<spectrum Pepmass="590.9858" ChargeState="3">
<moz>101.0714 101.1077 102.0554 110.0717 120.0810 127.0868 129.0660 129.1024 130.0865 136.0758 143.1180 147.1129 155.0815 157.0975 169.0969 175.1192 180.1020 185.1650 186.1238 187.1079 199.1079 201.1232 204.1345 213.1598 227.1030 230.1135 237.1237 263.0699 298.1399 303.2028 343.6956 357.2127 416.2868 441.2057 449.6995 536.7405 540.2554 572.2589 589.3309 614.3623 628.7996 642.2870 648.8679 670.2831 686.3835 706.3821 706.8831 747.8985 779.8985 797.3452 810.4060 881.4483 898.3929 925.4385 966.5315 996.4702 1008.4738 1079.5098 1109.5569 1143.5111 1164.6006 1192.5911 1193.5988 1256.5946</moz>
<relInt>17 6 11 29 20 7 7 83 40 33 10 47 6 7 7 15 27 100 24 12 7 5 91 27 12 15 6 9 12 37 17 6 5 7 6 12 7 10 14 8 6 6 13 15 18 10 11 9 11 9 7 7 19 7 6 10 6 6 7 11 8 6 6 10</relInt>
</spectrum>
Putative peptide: VLM[+15.9949]DGVRPSSPEALVGK - firm
Elemental formula: C76H131N21O25S | Error: +0.6 ppm | Explained intensity: 54% | Backbone bonds with an ion: 8 of 16 | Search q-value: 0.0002 | Species: Rattus norvegicus
Ions assigned: a2 = 185.1650 | y2 = 204.1345 | y1-H2O = 129.1024 | y1 = 147.1129 | y1-NH3 = 130.0865 | y3 = 303.2028 | b2 = 213.1598 | y2-H2O = 186.1238 | y13 2+ = 648.8679 | y2-NH3 = 187.1079 | int PEA = 298.1399 | y15 2+ = 779.8985 | Imm-E = 102.0554 | y14 2+ iso1 = 706.8831 | y14 2+ = 706.3821 | y15-CH4SO 2+ = 747.8985 | y7 2+ = 357.2127 | y10-H2O = 966.5315 | Imm-K = 101.1077 | y4 = 416.2868

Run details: Organism(s): Rattus norvegicus. Recorded for this sample: method: nanoLC-MS/MS, data-dependent acquisition, label-free. Digestion enzyme: trypsin.